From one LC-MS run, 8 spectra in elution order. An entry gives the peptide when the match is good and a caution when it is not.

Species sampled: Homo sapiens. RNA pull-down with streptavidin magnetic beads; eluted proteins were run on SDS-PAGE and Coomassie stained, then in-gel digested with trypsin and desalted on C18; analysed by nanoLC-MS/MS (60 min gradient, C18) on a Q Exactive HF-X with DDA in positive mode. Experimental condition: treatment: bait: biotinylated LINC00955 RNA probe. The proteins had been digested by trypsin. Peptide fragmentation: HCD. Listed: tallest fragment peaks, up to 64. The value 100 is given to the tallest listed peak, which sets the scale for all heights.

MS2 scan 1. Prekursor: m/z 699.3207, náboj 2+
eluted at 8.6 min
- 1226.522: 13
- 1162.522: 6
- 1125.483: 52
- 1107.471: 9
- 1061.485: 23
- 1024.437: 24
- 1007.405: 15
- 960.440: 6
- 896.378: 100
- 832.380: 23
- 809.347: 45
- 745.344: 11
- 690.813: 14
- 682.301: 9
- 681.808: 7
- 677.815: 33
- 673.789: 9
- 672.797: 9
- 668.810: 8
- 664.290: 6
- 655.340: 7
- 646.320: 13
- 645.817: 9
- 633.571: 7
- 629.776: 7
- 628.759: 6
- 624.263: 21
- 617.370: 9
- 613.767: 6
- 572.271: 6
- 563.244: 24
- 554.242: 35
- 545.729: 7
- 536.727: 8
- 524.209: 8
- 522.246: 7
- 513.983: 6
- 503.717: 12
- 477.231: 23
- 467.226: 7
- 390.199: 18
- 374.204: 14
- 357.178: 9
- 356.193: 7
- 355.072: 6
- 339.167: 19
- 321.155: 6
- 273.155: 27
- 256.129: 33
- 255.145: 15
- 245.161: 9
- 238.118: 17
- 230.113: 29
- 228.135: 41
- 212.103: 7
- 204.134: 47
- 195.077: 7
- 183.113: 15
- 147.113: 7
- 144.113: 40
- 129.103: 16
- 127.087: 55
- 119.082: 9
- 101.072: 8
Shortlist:
1. K(carb)TTQSGQM(ox)SGEGK: probable
Protein match: Cleavage and polyadenylation specificity factor subunit 6 (CPSF6, Q16630)
Residues: 173-185
Peaks accounted for:
m/z 896.378: y9
m/z 1125.483: y11
m/z 204.134: y2
m/z 809.347: y8
m/z 144.113: a1
m/z 554.242: y11-H2O++
m/z 256.129: b2-NH3
m/z 230.113: int. TQ
m/z 273.155: b2
m/z 1024.437: y10
m/z 563.244: y11++
m/z 477.231: y5
m/z 1061.485: y11-CH4SO
m/z 832.380: y9-CH4SO
m/z 624.263: y6
m/z 390.199: y4
m/z 129.103: y1-H2O
m/z 255.145: b2-H2O
m/z 1007.405: y10-NH3
m/z 374.204: b3
m/z 690.813: prec-NH3++
m/z 646.320: b6
m/z 1226.522: y12
m/z 503.717: y10-H2O++
m/z 745.344: y8-CH4SO
m/z 1107.471: y11-H2O
m/z 245.161: a2
m/z 357.178: b3-NH3
m/z 101.072: Q immonium
m/z 212.103: int. TQ-H2O
m/z 356.193: b3-H2O
m/z 147.113: y1
m/z 572.271: b5-NH3
m/z 613.767: y12++
m/z 960.440: y10-CH4SO

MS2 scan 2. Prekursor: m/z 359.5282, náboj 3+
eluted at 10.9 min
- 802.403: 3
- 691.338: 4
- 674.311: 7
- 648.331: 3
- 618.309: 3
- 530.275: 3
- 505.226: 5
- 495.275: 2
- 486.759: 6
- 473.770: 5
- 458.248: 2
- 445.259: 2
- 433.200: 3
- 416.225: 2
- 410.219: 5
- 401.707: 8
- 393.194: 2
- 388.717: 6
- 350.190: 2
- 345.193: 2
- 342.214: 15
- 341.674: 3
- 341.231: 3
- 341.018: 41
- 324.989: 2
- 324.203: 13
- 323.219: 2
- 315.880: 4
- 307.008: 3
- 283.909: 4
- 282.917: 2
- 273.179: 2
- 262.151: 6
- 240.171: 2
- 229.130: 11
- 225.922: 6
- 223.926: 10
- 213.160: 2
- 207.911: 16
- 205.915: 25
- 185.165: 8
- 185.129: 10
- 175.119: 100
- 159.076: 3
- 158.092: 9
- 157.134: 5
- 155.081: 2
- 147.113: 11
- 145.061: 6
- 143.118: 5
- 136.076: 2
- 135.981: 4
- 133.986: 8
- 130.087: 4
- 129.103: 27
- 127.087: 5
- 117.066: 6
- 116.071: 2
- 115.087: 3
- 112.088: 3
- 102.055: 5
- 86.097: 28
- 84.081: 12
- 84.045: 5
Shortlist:
1. SGIKEEK(carb)SR: probable
Protein match: Nuclear speckle splicing regulatory protein 1 (NSRP1, Q9H0G5)
Residues: 207-215
Peaks accounted for:
m/z 175.119: y1
m/z 86.097: L/I immonium
m/z 84.081: K-NH3 immonium
m/z 158.092: y1-NH3
m/z 401.707: y6-NH3++
m/z 674.311: y5-NH3
m/z 262.151: y2
m/z 486.759: y8-NH3++
m/z 145.061: b2
m/z 117.066: a2
m/z 102.055: E immonium
m/z 410.219: y6++
m/z 84.045: E-H2O immonium
m/z 691.338: y5
m/z 112.088: R-NH3 immonium
m/z 802.403: y6-NH3
m/z 416.225: y3-NH3
m/z 495.275: y8++
m/z 458.248: y7-NH3++

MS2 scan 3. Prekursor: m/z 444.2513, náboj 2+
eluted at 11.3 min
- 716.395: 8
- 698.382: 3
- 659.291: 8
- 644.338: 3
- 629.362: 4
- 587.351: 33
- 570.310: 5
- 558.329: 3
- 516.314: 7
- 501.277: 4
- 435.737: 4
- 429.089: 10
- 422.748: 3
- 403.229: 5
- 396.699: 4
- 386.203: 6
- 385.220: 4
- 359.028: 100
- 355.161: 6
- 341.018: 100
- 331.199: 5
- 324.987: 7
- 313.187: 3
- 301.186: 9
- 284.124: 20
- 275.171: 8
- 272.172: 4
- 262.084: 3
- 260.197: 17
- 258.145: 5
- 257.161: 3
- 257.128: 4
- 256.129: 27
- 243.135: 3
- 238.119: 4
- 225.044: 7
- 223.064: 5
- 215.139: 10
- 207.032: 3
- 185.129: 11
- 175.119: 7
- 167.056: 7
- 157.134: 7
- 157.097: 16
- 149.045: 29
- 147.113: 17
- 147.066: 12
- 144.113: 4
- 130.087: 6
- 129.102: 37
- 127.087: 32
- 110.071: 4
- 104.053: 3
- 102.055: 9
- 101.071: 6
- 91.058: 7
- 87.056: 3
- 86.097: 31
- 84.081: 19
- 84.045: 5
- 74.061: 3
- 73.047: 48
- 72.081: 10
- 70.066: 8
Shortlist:
1. K(carb)EALQQK: probable
Protein match: U6 snRNA-associated Sm-like protein LSm2 (LSM2, Q9Y333)
Residues: 88-94
Peaks accounted for:
m/z 129.102: y1-H2O
m/z 587.351: y5
m/z 86.097: L/I immonium
m/z 284.124: b2-NH3
m/z 84.081: K-NH3 immonium
m/z 147.113: y1
m/z 102.055: E immonium
m/z 275.171: y2
m/z 716.395: y6
m/z 516.314: y4
m/z 130.087: y1-NH3
m/z 101.071: Q immonium
m/z 355.161: b3-NH3
m/z 386.203: y3-NH3
m/z 258.145: y2-NH3
m/z 403.229: y3
m/z 84.045: E-H2O immonium
m/z 435.737: prec-NH3++
m/z 385.220: y3-H2O
m/z 144.113: a1
m/z 257.161: y2-H2O
m/z 698.382: y6-H2O
m/z 313.187: int. ALQ

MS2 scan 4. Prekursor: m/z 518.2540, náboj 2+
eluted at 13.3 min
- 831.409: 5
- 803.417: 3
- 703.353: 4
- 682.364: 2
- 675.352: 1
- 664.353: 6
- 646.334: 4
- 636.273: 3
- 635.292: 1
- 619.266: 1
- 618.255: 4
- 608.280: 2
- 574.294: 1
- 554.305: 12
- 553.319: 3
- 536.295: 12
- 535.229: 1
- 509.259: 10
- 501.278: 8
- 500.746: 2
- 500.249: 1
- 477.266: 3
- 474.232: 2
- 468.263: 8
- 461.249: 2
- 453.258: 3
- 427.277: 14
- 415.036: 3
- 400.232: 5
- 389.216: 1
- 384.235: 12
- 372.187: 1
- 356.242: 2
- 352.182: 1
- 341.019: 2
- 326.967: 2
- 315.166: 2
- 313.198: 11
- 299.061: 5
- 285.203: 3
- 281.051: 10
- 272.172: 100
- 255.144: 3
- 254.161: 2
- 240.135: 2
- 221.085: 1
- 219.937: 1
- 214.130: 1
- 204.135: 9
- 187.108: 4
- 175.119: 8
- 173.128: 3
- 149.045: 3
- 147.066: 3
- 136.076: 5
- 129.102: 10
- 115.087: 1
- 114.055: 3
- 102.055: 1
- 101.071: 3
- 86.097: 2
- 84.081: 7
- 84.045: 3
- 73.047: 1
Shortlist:
1. RGVAC(triox)TQPR: probable
Protein match: ATP-dependent RNA helicase DHX15 (DHX15, O43143)
Residues: 186-194
Peaks accounted for:
m/z 272.172: y2
m/z 384.235: b4
m/z 313.198: b3
m/z 175.119: y1
m/z 501.278: y4
m/z 400.232: y3
m/z 285.203: a3
m/z 84.045: Q-NH3 immonium
m/z 101.071: Q immonium
m/z 636.273: b6
m/z 255.144: y2-NH3
m/z 356.242: a4
m/z 254.161: y2-H2O
m/z 608.280: a6
m/z 535.229: b5
m/z 214.130: b2

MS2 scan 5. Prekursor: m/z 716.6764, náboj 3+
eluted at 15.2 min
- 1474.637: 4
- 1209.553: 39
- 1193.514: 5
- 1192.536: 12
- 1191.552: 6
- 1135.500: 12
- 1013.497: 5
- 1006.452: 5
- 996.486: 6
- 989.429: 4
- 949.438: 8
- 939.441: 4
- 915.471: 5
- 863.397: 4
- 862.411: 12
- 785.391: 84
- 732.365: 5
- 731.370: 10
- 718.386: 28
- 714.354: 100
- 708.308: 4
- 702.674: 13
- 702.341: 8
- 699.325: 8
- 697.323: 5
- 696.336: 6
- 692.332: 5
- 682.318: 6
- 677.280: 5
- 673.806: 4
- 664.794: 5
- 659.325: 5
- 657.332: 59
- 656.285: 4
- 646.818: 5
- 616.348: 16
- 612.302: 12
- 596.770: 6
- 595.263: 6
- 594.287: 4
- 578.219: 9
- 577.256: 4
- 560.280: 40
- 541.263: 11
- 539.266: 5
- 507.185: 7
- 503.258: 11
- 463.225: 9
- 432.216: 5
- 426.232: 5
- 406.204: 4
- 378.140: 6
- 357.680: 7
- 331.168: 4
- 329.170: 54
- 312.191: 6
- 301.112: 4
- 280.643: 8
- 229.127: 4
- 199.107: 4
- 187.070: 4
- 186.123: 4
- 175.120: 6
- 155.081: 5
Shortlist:
1. KTTQSGQMSGEGK(carb)AGPPGGSSR: probable
Protein match: Cleavage and polyadenylation specificity factor subunit 6 (CPSF6, Q16630)
Residues: 173-194
Peaks accounted for:
m/z 714.354: y8
m/z 785.391: y9
m/z 657.332: y7
m/z 329.170: y7++
m/z 560.280: y6
m/z 1192.536: b12
m/z 1135.500: b11
m/z 862.411: b8
m/z 731.370: b7
m/z 463.225: y5
m/z 949.438: b9
m/z 280.643: y6++
m/z 357.680: y8++
m/z 175.120: y1
m/z 696.336: y8-H2O
m/z 996.486: y11-NH3
m/z 682.318: b13++
m/z 596.770: b12++
m/z 1006.452: b10
m/z 155.081: int. GP
m/z 697.323: y8-NH3
m/z 673.806: b13-NH3++
m/z 187.070: int. GE
m/z 331.168: y3-H2O
m/z 229.127: int. GK(carb)
m/z 406.204: y4
m/z 863.397: b18-NH3++
m/z 989.429: b10-NH3

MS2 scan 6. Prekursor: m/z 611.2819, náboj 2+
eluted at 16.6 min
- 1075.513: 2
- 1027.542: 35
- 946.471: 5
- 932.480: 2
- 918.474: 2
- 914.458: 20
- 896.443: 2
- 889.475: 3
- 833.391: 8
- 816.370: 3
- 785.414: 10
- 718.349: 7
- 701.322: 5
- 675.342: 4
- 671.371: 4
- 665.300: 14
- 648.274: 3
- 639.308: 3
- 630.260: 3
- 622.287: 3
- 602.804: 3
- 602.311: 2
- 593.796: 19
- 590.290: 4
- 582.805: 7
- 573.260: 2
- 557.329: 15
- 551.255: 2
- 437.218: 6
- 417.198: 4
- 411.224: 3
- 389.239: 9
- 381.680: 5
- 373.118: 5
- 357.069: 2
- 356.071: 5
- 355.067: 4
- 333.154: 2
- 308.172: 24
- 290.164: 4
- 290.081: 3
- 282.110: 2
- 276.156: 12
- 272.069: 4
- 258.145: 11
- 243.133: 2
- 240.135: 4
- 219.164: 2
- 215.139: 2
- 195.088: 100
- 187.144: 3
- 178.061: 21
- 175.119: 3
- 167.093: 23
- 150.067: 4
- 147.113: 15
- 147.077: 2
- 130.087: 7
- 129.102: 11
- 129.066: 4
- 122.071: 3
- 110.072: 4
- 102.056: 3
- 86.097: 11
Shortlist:
1. EC(cam)TIQEK(carb)DR: unlikely
Peaks accounted for:
m/z 86.097: L/I immonium
m/z 718.349: y5
m/z 701.322: y5-NH3
m/z 373.118: b3-H2O
m/z 590.290: y4
m/z 272.069: b2-H2O
m/z 102.056: a1
m/z 175.119: y1
m/z 290.081: b2
m/z 932.480: y7
m/z 573.260: y4-NH3

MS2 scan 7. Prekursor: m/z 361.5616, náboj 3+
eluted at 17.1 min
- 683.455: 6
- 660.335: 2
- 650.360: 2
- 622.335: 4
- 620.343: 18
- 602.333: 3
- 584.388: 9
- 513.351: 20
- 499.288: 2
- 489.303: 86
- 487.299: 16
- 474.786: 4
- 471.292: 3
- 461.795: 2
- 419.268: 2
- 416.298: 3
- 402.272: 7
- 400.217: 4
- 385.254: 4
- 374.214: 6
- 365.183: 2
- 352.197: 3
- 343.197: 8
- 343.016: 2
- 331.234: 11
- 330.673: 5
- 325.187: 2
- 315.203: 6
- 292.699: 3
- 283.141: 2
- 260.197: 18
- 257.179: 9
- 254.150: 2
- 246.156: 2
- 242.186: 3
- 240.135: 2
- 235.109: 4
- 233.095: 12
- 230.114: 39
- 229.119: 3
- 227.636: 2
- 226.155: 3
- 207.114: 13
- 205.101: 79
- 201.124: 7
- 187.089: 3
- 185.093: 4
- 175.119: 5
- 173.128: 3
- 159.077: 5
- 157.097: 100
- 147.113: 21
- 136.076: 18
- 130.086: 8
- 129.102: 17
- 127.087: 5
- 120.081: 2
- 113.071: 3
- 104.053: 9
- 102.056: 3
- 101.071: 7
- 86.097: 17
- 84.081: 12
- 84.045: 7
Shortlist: no reliable match

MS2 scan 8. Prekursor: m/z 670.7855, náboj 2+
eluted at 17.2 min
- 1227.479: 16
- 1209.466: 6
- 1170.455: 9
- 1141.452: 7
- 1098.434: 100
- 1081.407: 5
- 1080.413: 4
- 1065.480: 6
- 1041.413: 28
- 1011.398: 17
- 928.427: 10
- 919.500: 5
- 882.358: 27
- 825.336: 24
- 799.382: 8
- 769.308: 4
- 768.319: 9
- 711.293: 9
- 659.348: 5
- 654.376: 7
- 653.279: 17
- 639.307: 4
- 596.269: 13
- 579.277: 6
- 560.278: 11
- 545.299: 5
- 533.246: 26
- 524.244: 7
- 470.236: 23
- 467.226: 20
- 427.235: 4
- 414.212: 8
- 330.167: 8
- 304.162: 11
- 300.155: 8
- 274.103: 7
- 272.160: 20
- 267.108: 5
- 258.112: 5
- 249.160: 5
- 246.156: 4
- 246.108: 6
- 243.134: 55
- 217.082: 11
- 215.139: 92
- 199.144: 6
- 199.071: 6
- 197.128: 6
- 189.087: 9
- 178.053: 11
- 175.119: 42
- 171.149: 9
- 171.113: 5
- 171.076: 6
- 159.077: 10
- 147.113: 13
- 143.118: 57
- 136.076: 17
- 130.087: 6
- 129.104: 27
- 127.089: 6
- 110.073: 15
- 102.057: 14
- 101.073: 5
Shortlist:
1. LESEND(cam)EYER: unlikely
2. LESE(cam)NDEYER: unlikely
3. LESENDE(cam)YER: unlikely
The fragments leave the site open.
Peaks accounted for for the leading candidate:
m/z 1098.434: y8
m/z 215.139: a2
m/z 243.134: b2
m/z 175.119: y1
m/z 882.358: y6
m/z 467.226: y3
m/z 136.076: Y immonium
m/z 1011.398: y7
m/z 1227.479: y9
m/z 596.269: y4
m/z 304.162: y2
m/z 217.082: int. ES
m/z 189.087: int. ES-CO
m/z 768.319: y5
m/z 330.167: b3
m/z 1209.466: y9-H2O
m/z 199.071: int. ES-H2O
m/z 1081.407: y8-NH3
m/z 1080.413: y8-H2O